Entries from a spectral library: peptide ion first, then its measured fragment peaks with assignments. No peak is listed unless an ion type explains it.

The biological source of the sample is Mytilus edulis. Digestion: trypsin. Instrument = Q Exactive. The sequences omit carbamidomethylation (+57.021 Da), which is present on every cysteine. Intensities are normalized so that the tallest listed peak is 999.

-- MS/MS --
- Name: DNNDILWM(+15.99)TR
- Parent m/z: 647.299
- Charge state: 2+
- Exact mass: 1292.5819
ion at 159.0914, 69 = immonium W;
ion at 175.1191, 194 = y1+;
ion at 202.0817, 92 = a2+;
ion at 212.0664, 157 = b2-H2O+;
ion at 213.0498, 113 = b2-NH3+;
ion at 230.0770, 531 = b2+;
ion at 259.1396, 81 = y2-NH3+;
ion at 276.1655, 115 = y2+;
ion at 327.0925, 179 = b3-NH3+;
ion at 344.1200, 132 = b3+;
ion at 359.2043, 194 = y3-CH4SO+;
ion at 423.1989, 204 = y3+;
ion at 441.1333, 38 = b4-H2O+;
ion at 442.1191, 202 = b4-NH3+;
ion at 459.1459, 309 = b4+;
ion at 545.2821, 671 = y4-CH4SO+;
ion at 609.2802, 656 = y4+;
ion at 658.3667, 999 = y5-CH4SO+;
ion at 722.3637, 795 = y5+;
ion at 771.4491, 337 = y6-CH4SO+;
ion at 835.4478, 223 = y6+;
ion at 886.4750, 200 = y7-CH4SO+;
ion at 950.4822, 134 = y7+;
ion at 1000.5226, 177 = y8-CH4SO+;
ion at 1064.5171, 67 = y8+
Conf.: 99%

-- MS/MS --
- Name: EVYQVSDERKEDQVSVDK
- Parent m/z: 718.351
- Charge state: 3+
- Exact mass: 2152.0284
ion at 201.1231, 999 = a2+;
ion at 211.1080, 167 = b2-H2O+;
ion at 229.1177, 278 = b2+;
ion at 262.1393, 408 = y2+;
ion at 292.1289, 671 = internal YQ;
ion at 361.2061, 137 = y3+;
ion at 374.1707, 148 = b3-H2O+;
ion at 387.1837, 258 = y7-NH3++;
ion at 391.1965, 189 = internal VYQ;
ion at 448.2386, 411 = y4+;
ion at 666.8409, 444 = y11++;
ion at 675.3668, 195 = y6+;
ion at 767.8699, 664 = y13++;
ion at 817.4045, 807 = y14++;
ion at 872.9183, 370 = y15-NH3++;
ion at 881.4338, 290 = y15++;
ion at 881.9308, 343 = y15++ isotope;
ion at 962.9664, 506 = y16++;
ion at 963.4658, 744 = y16++ isotope
Conf.: 99%

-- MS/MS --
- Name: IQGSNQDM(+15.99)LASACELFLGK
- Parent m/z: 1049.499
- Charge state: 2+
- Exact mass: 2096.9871
ion at 147.1127, 204 = y1+;
ion at 204.1338, 767 = y2+;
ion at 214.1545, 632 = a2+;
ion at 225.1244, 254 = b2-NH3+;
ion at 242.1491, 999 = b2+;
ion at 317.2170, 861 = y3+;
ion at 464.2852, 751 = y4+;
ion at 577.3717, 333 = y5+;
ion at 866.4525, 280 = y7+;
ion at 1024.5062, 993 = y9+;
ion at 1095.5531, 690 = y10+
Conf.: 99%

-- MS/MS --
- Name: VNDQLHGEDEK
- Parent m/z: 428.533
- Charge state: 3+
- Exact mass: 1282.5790
ion at 101.0705, 120 = immonium Q;
ion at 102.0550, 147 = immonium E;
ion at 110.0710, 553 = immonium H;
ion at 129.1017, 999 = y1-H2O+;
ion at 130.0857, 297 = y1-NH3+;
ion at 147.1121, 323 = y1+;
ion at 258.1434, 493 = y2-H2O+;
ion at 276.1544, 267 = y2+;
ion at 358.1326, 210 = internal NDQ;
ion at 439.1549, 252 = internal HGED;
ion at 577.2430, 334 = y5+;
ion at 714.2997, 353 = y6+;
ion at 827.3822, 141 = y7+
Conf.: 99%

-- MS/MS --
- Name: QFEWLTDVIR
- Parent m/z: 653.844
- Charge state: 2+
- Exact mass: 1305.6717
ion at 101.0706, 93 = a1+;
ion at 102.0546, 183 = immonium E;
ion at 120.0804, 448 = immonium F;
ion at 159.0911, 968 = immonium W;
ion at 175.1180, 228 = y1+;
ion at 248.1379, 339 = a2+;
ion at 258.1233, 342 = b2-H2O+;
ion at 259.1055, 95 = b2-NH3+;
ion at 271.1746, 82 = y2-NH3+;
ion at 276.1320, 92 = b2+;
ion at 288.2016, 63 = y2+;
ion at 387.1642, 93 = b3-H2O+;
ion at 387.2694, 410 = y3+;
ion at 388.1492, 101 = b3-NH3+;
ion at 405.1760, 101 = b3+;
ion at 502.2975, 75 = y4+;
ion at 574.2269, 58 = b4-NH3+;
ion at 603.3431, 882 = y5+;
ion at 644.8340, 243 = p-H2O++;
ion at 716.4246, 999 = y6+;
ion at 902.5085, 813 = y7+;
ion at 1013.5458, 60 = y8-H2O+;
ion at 1031.5483, 749 = y8+
Conf.: 99%

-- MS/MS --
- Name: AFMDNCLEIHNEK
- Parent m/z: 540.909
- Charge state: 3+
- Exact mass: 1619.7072
ion at 120.0806, 999 = immonium F;
ion at 129.1020, 139 = y1-H2O+;
ion at 130.0860, 66 = y1-NH3+;
ion at 133.0424, 52 = immonium C(cam);
ion at 147.1123, 123 = y1+;
ion at 191.1173, 614 = a2+;
ion at 219.1114, 106 = b2+;
ion at 230.0772, 67 = internal DN;
ion at 247.0739, 85 = internal MD;
ion at 251.1489, 55 = internal IH;
ion at 252.1078, 90 = internal HN;
ion at 275.0791, 52 = internal NC;
ion at 361.1153, 63 = internal MDN;
ion at 390.1080, 80 = internal DNC;
ion at 390.1973, 196 = y3+;
ion at 510.2309, 88 = y4-NH3+;
ion at 527.2563, 370 = y4+;
ion at 636.2837, 75 = y10++;
ion at 640.3392, 218 = y5+;
ion at 751.3707, 71 = y6-H2O+;
ion at 769.3787, 270 = y6+;
ion at 882.4669, 200 = y7+;
ion at 1042.4930, 115 = y8+;
ion at 1156.5361, 64 = y9+;
ion at 1271.5636, 58 = y10+
Conf.: 99%